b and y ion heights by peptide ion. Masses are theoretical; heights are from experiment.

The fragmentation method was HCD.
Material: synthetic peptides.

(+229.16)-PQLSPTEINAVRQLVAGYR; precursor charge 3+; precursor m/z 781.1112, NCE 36
175.119 999 y1
455.282 500 b2
565.309 250 y5
568.366 500 b3
655.398 999 b4
678.393 250 y6
680.396 999 y12²⁺
806.452 500 y7
843.968 500 y15²⁺
887.484 749 y16²⁺
889.012 250 b14²⁺
938.546 250 b15²⁺
944.026 500 y17²⁺
974.065 250 b16²⁺
982.541 999 b7
1002.576 749 b17²⁺
1084.107 999 b18²⁺

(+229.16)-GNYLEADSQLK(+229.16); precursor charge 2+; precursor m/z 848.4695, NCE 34
287.192 140 b1
376.276 629 y1
401.235 310 b2
489.360 310 y2
564.298 509 b3
617.418 180 y3
677.382 380 b4
704.450 999 y4
806.425 589 b5
819.477 260 y5
877.462 250 b6
890.514 350 y6
992.489 929 b7
1019.557 350 y7
1079.521 120 b8
1132.641 220 y8
1207.579 320 b9
1295.704 130 y9
1320.663 150 b10

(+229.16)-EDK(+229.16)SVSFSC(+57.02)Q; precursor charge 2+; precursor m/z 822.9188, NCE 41
147.076 380 y1
307.107 360 y2
359.213 330 b1
394.139 60 y3
474.240 999 b2
509.303 460 b5²⁺
552.819 779 b6²⁺
626.353 270 b7²⁺
669.869 200 b8²⁺
749.884 60 b9²⁺
831.498 150 b3
918.530 160 b4
1017.598 80 b5
1104.630 80 b6
1171.598 40 y8
1251.698 20 b7
1286.625 20 y9

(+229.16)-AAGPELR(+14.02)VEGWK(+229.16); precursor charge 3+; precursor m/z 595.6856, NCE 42
301.207 579 b1
372.244 410 b2
376.276 569 y1
429.266 689 b3
469.785 90 b7²⁺
509.306 20 y6²⁺
526.319 40 b4
562.355 190 y2
565.848 609 y7²⁺
583.840 90 b9²⁺
612.351 40 b10²⁺
619.377 599 y3
655.361 999 b5
678.896 50 y9²⁺
705.391 30 b11²⁺
707.406 100 y10²⁺
742.925 120 y11²⁺
748.419 370 y4
768.445 220 b6
847.488 300 y5

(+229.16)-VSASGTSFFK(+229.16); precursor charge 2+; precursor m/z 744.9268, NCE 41
329.239 999 b1
376.276 919 y1
416.271 829 b2
487.308 509 b3
523.344 759 y2
574.340 450 b4
631.361 370 b5
670.413 529 y3
732.409 529 b6
757.445 669 y4
819.441 709 b7
858.492 220 y5
915.514 380 y6
966.509 400 b8
1002.546 490 y7
1073.583 260 y8
1113.578 220 b9
1160.615 859 y9

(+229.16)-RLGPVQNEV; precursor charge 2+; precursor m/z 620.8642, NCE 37
118.086 40 y1
247.129 30 y2
327.218 110 b4²⁺
361.172 50 y3
376.753 200 b5²⁺
386.271 190 b1
440.782 669 b6²⁺
489.230 20 y4
497.803 789 b7²⁺
499.355 50 b2
556.377 100 b3
562.325 999 b8²⁺
653.430 30 b4
685.352 20 y6
752.498 230 b5
855.457 10 y8
880.557 180 b6
994.600 100 b7
1123.642 30 b8

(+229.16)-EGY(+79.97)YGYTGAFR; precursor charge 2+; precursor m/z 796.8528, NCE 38
175.119 999 y1
322.187 230 y2
359.213 619 b1
393.224 160 y3
416.234 230 b2
450.246 340 y4
467.725 10 y8²⁺
551.294 290 y5
659.264 350 b3
714.357 170 y6
771.378 230 y7
822.327 180 b4
879.349 500 b5
934.442 230 y8
1042.412 210 b6
1143.460 30 b7
1177.471 30 y9
1200.481 90 b8
1234.493 260 y10
1271.518 130 b9